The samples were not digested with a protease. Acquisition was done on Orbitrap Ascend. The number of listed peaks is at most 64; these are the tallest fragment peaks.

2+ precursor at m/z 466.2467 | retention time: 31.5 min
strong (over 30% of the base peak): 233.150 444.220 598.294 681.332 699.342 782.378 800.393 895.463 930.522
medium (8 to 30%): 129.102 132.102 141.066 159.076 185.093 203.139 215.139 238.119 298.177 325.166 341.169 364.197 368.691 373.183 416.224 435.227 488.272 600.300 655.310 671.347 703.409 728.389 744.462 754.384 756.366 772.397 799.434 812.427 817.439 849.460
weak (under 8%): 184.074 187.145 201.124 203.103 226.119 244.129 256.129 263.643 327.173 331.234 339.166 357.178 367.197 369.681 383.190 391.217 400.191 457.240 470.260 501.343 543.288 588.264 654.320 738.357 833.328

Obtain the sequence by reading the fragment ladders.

Precursor m/z = 466.2467, charge = 2+, neutral mass = 930.479 Da.

y series, read from the C-terminus, starting from water plus a proton (19.018):
y1 132.102: +113.084 = L/I
y2 233.150: +101.048 = T
y4 391.217: +158.067 = a gap that could be A + S, or G + T
y5 488.272: +97.055 = P
Delta (MH+ - last y): 443.21 = a gap of unknown composition

b series read N-terminus first; origin at a proton (1.007):
b? 373.183: +372.176 = a mass that would fit W + W
b? 444.220: +71.037 = A
b? 598.294: +154.074 = a gap that could be G + P
b? 699.342: +101.048 = T
b? 800.393: +101.051 = T
How far from the last b ion to MH+ minus water? 113.08 = L/I

The complement of y 391.217 lies 57.02 from b 598.294: G

From these steps alone: [gap 372.176]APGTTL. L = Leu or Ile.

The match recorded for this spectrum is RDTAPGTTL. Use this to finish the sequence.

RDT weighs 372.176, for the gap of 372.176.
The peptide's calculated mass is 930.477 Da.

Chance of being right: 0.99
Peak labels:
y1 132.102
internal-GT-H2O 141.066
internal-GT 159.076
internal-TT-H2O 185.093
internal-TT 203.103
y2-H2O 215.139
internal-APG 226.119
y2 233.150
internal-PGT-H2O 238.119
internal-PGT 256.129
b7-H2O++ 341.169
internal-PGTT 357.178
b3 373.183
y4 391.217
a4 416.224
b4 444.220
precursor-H2O++ 457.240
y5-H2O 470.260
y5 488.272
b6 598.294
a7 671.347
b7-H2O 681.332
b7 699.342
a8 772.397
b8-H2O 782.378
b8 800.393